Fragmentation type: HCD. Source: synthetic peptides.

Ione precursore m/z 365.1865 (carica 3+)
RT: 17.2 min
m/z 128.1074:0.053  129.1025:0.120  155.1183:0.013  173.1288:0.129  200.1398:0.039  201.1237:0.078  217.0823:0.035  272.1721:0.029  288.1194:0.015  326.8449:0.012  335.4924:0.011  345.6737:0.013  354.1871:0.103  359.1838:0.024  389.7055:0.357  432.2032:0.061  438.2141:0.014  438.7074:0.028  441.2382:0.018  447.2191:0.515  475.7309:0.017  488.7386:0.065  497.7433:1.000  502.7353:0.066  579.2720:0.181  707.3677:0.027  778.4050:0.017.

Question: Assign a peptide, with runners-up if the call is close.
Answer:
1) VTDAKFC[Carbamidomethyl]PR - very strong

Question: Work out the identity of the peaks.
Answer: 497.7433 y8²⁺ | 447.2191 y7²⁺ | 389.7055 y6²⁺ | 579.2720 y4 | 173.1288 a2 | 354.1871 y5²⁺ | 201.1237 b2 | 488.7386 y8-H2O²⁺ | 432.2032 y3 | 200.1398 int. AK | 217.0823 int. TD | 272.1721 y2 | 438.7074 y7-NH3²⁺ | 707.3677 y5 | 359.1838 p-H2O³⁺ | 778.4050 y6 | 288.1194 int. TDA | 438.2141 y7-H2O²⁺ | 345.6737 y5-NH3²⁺

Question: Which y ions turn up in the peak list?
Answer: y2, y3, y4, y5, y6, y7 and y8.

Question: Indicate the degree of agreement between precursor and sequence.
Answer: The calculated m/z comes out at 365.1868, for an error of -0.9 ppm.

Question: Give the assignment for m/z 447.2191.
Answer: m/z 447.2191 is labelled y7²⁺, which refers to the last 7 residues (DAKFCPR), charge 2+.